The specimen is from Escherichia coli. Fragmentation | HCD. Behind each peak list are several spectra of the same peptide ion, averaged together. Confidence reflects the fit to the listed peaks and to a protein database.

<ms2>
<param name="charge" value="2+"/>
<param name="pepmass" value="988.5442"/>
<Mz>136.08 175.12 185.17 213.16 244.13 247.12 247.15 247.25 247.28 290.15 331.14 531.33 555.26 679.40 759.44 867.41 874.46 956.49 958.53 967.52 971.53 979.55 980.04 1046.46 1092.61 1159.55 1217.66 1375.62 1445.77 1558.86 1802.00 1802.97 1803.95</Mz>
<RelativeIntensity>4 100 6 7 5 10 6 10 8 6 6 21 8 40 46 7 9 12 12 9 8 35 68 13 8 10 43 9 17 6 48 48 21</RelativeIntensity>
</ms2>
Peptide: IVYQDLTRLDVEIKDR
Reliability: 0.99
Mods: none
Theoretical neutral mass: 1975.0738 Da
Intensity explained: 77%
Bonds covered: 8 of 15
Protein: 2,3-bisphosphoglycerate-independent phosphoglycerate mutase (gpmI, P37689)
Residues: 76-91
Fragment annotation: 175.12 [y1] | 290.15 [y2] | 531.33 [y4] | 759.44 [y6] | 874.46 [y7] | 679.40 [y11++] | 213.16 [b2] | 1217.66 [b10] | 1445.77 [b12] | 1558.86 [b13] | 1802.00 [b15] | 185.17 [a2] | 979.55 [parent-H2O++] | 980.04 [parent-NH3++] | 244.13 [int(KD)] | 136.08 [immonium Y] | 1802.97 [b15 iso1]